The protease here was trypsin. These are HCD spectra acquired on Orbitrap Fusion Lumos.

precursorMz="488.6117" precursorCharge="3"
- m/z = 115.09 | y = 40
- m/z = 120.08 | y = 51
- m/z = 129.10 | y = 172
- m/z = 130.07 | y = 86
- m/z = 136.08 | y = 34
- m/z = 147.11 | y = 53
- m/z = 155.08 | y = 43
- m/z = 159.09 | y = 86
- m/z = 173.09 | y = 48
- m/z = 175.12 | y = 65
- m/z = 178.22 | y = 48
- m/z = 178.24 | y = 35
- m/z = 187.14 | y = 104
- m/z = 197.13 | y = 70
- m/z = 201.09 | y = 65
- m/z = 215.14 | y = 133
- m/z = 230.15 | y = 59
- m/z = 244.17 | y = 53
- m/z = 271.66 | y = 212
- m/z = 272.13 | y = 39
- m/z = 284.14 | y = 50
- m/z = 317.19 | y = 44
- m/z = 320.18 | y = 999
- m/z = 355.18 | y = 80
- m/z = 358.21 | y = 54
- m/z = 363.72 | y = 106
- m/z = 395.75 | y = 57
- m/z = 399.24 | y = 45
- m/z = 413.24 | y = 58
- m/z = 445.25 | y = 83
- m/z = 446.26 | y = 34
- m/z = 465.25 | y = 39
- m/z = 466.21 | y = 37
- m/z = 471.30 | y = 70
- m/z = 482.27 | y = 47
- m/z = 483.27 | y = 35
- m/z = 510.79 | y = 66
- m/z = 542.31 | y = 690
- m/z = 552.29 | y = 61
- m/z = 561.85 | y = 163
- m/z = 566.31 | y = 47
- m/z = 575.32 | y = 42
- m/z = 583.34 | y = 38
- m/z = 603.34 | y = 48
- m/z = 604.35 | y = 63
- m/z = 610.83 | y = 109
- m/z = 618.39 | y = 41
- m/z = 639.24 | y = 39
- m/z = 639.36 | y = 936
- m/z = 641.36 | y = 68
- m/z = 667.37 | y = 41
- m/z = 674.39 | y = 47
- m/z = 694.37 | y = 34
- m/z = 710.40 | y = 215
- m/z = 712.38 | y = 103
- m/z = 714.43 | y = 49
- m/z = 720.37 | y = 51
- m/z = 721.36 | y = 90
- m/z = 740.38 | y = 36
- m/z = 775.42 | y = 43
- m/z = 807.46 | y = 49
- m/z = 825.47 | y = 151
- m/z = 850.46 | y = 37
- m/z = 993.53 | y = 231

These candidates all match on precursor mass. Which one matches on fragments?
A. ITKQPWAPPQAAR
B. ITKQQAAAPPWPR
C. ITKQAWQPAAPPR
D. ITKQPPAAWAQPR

Option A: ITKQPWAPPQAAR. The b and y ions that match come to 13 for A, 4 for B, 4 for C and 5 for D.

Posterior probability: 99%
What each peak is: 159.09 immonium W; 175.12 y1; 187.14 a2; 197.13 b2-H2O; 215.14 b2; 230.15 internal TK; 271.66 y5^2; 284.14 internal PW; 317.19 y3; 320.18 y6^2; 355.18 internal PWA; 413.24 b7^2; 445.25 y4; 465.25 internal PPQAA; 471.30 b4; 542.31 y5; 639.36 y6; 710.40 y7; 807.46 b7-H2O; 825.47 b7; 993.53 y9